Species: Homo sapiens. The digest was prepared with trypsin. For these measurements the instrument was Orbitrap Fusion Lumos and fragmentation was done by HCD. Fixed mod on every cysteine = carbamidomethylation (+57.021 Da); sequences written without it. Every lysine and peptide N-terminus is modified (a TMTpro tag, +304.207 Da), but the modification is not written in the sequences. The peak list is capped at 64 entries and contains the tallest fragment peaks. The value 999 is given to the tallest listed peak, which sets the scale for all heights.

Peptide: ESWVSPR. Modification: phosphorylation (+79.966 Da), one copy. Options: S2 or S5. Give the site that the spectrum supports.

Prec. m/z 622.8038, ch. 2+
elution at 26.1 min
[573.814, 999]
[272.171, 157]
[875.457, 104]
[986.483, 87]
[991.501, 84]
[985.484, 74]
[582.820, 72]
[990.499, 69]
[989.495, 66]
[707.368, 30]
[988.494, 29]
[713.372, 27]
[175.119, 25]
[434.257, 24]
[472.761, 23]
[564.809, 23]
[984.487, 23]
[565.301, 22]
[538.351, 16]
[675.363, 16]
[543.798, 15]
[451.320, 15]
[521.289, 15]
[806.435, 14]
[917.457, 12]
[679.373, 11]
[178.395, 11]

The fragment evidence, b(2) at 521.289, b(3) at 707.368 and b(4) at 806.435, agrees with S5 but not with S2. Answer: S5 (ESWVS(+79.97)PR).

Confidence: very high, 99%
Peaks accounted for: 573.81 is precursor-H3PO4++, 272.17 is y(2), 875.46 is b(5)-H3PO4, 707.37 is b(3), 713.37 is y(6)-H3PO4, 175.12 is y(1), 434.26 is b(1), 521.29 is b(2), 806.44 is b(4), 679.37 is a(3)